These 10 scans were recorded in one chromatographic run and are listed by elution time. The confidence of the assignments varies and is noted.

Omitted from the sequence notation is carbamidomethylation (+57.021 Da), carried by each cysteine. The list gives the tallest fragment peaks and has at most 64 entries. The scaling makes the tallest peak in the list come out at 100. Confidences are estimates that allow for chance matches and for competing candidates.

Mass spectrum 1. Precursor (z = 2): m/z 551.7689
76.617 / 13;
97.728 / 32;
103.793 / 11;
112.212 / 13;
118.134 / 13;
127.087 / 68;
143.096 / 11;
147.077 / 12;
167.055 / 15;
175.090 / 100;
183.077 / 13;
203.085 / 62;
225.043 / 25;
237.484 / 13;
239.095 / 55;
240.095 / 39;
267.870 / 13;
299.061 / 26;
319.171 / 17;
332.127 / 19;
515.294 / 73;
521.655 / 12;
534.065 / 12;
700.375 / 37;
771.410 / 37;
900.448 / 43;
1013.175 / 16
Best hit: AMEAGQPVSGR
P(correct): 99%
Lower-ranked matches: nothing close
Peak labels: 175.090 [a2] | 203.085 [b2] | 319.171 [y3] | 332.127 [b3] | 515.294 [y5] | 700.375 [y7] | 771.410 [y8] | 900.448 [y9]

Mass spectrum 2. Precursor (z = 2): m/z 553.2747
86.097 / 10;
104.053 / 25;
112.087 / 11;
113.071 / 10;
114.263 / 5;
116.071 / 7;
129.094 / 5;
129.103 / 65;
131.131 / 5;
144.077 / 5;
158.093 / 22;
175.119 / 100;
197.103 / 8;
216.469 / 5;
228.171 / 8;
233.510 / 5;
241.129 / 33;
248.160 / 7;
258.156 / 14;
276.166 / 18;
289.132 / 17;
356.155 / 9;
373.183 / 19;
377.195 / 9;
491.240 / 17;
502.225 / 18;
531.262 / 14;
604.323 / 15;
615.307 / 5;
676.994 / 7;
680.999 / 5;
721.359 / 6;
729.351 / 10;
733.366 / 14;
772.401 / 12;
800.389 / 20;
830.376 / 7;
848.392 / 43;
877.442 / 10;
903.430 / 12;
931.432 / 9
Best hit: TRDEINAMR
P(correct): 99%
Lower-ranked matches: nothing close
Peak labels: 86.097 [immonium L/I] | 104.053 [immonium M] | 112.087 [immonium R-NH3] | 158.093 [y1-NH3] | 175.119 [y1] | 241.129 [b2-NH3] | 258.156 [b2] | 289.132 [y2-NH3] | 356.155 [b3-NH3] | 373.183 [b3] | 377.195 [y3] | 491.240 [y4] | 502.225 [b4] | 604.323 [y5] | 615.307 [b5] | 729.351 [b6] | 733.366 [y6] | 800.389 [b7] | 830.376 [y7-H2O] | 848.392 [y7] | 903.430 [a8] | 931.432 [b8]

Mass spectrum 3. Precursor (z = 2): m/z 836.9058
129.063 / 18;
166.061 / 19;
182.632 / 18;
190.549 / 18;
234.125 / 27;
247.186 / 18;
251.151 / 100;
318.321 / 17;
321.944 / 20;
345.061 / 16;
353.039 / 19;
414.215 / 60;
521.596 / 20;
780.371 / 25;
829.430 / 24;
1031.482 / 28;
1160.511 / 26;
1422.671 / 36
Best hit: LHYVEGGQAGNREDK
P(correct): 90%
Lower-ranked matches: nothing close
Peak labels: 251.151 [b2] | 414.215 [b3] | 780.371 [y14^2] | 1031.482 [y10] | 1160.511 [y11] | 1422.671 [y13]

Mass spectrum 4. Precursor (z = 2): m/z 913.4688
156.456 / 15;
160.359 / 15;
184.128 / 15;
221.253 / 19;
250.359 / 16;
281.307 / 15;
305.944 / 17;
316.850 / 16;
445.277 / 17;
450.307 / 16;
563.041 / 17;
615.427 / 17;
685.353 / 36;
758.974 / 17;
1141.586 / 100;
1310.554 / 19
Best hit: KGEQELPGLTDEEKPR
P(correct): 60%
Lower-ranked matches: nothing close
Peak labels: 685.353 [b6] | 1141.586 [y10]

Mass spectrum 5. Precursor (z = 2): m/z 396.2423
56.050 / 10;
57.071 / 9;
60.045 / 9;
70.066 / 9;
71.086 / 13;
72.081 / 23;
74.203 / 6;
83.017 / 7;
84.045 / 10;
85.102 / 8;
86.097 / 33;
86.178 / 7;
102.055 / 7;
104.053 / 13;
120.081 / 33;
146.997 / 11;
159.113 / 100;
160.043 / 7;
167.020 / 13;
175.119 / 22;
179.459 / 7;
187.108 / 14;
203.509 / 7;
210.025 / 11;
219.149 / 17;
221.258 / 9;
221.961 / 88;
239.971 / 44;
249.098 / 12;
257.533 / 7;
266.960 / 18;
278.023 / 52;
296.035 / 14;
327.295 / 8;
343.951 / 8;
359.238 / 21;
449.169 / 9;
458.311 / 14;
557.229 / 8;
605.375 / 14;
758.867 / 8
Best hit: SVFVALR
P(correct): 90%
Lower-ranked matches: nothing close
Peak labels: 60.045 [a1] | 72.081 [immonium V] | 86.097 [immonium L/I] | 120.081 [immonium F] | 159.113 [a2] | 175.119 [y1] | 187.108 [b2] | 359.238 [y3] | 458.311 [y4] | 605.375 [y5]

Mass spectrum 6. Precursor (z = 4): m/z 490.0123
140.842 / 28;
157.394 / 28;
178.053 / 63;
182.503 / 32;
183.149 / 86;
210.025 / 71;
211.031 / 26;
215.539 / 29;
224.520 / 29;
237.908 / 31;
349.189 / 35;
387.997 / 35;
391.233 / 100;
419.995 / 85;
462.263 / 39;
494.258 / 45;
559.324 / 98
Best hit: KNYERPAQISGGPPAPFK
P(correct): 60%
Lower-ranked matches: nothing close
Peak labels: 391.233 [y3] | 462.263 [y4] | 494.258 [b8^2] | 559.324 [y5]

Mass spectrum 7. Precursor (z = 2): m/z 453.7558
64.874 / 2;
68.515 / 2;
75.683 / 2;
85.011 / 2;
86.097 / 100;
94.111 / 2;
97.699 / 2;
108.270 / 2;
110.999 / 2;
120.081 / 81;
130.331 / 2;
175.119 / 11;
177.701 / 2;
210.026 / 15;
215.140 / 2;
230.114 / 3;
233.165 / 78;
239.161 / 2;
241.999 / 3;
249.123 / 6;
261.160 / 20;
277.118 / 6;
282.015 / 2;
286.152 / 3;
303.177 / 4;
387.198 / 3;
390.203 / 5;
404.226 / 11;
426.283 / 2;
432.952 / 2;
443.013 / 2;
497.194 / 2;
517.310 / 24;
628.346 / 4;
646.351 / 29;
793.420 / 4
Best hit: LFELTQR
P(correct): 99%
Lower-ranked matches: nothing close
Peak labels: 86.097 [immonium L/I] | 120.081 [immonium F] | 175.119 [y1] | 215.140 [int. LT] | 230.114 [int. TQ] | 233.165 [a2] | 249.123 [int. FE-CO] | 261.160 [b2] | 277.118 [int. FE] | 286.152 [y2-NH3] | 303.177 [y2] | 387.198 [y3-NH3] | 390.203 [b3] | 404.226 [y3] | 517.310 [y4] | 628.346 [y5-H2O] | 646.351 [y5] | 793.420 [y6]

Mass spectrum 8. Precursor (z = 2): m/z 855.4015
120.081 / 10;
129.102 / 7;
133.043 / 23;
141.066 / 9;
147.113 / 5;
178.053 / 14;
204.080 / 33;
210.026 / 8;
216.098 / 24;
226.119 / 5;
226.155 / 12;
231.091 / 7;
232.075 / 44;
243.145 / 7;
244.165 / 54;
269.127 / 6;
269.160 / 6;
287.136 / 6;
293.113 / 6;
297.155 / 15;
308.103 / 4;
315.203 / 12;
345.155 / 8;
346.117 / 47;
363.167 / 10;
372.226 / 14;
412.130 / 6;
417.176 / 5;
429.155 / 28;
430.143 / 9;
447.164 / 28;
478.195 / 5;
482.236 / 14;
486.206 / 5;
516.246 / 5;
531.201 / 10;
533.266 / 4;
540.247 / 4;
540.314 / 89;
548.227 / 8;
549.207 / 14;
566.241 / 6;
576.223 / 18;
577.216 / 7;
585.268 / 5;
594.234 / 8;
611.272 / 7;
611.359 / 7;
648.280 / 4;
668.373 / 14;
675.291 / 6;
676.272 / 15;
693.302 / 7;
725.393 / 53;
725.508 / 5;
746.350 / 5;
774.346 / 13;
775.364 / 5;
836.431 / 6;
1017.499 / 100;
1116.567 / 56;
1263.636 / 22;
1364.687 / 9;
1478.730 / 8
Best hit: CANTFVYEGGAPAGAPK
P(correct): 99%
Lower-ranked matches: nothing close
Peak labels: 120.081 [immonium F] | 129.102 [y1-H2O] | 133.043 [a1] | 147.113 [y1] | 204.080 [a2] | 216.098 [int. NT] | 226.119 [int. GAP] | 226.155 [y2-H2O] | 232.075 [b2] | 244.165 [y2] | 269.127 [int. ANT-H2O] | 287.136 [int. ANT] | 293.113 [int. YE] | 297.155 [int. GAPA] | 315.203 [y3] | 345.155 [int. NTF-H2O] | 346.117 [b3] | 363.167 [int. NTF] | 372.226 [y4] | 429.155 [b4-H2O] | 430.143 [b4-NH3] | 447.164 [b4] | 540.314 [y6] | 566.241 [a5] | 576.223 [b5-H2O] | 594.234 [b5] | 668.373 [y8] | 675.291 [b6-H2O] | 676.272 [b6-NH3] | 693.302 [b6] | 725.393 [y9] | 836.431 [y10-H2O] | 1017.499 [y11] | 1116.567 [y12] | 1263.636 [y13] | 1364.687 [y14] | 1478.730 [y15]

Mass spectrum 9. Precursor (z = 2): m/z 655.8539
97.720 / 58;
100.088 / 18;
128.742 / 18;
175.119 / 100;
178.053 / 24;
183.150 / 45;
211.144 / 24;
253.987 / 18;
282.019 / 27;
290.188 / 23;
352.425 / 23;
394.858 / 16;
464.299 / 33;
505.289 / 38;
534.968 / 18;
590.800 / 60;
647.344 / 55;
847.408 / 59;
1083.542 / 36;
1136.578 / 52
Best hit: LPPRPYPWER
P(correct): 90%
Lower-ranked matches: nothing close
Peak labels: 175.119 [y1] | 183.150 [a2] | 211.144 [b2] | 290.188 [b3-H2O] | 464.299 [b4] | 590.800 [y9-NH3^2] | 647.344 [p-NH3^2] | 847.408 [y6] | 1083.542 [y8-NH3] | 1136.578 [b9]

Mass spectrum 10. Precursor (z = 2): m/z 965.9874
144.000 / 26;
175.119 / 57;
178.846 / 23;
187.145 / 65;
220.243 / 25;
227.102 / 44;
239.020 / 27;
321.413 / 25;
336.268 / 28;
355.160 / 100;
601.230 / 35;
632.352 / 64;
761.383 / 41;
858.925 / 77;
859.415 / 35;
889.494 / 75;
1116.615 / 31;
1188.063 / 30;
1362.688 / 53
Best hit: LTPEQMDQVKETGWLR
P(correct): 90%
Lower-ranked matches: nothing close
Peak labels: 175.119 [y1] | 187.145 [a2] | 227.102 [int. PE] | 355.160 [int. PEQ] | 601.230 [int. PEQMD] | 632.352 [y5] | 761.383 [y6] | 858.925 [y14^2] | 889.494 [y7] | 1116.615 [y9] | 1362.688 [y11]

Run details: Species sampled: Chlamydomonas reinhardtii. Cleaved with trypsin. Instrument = Q Exactive.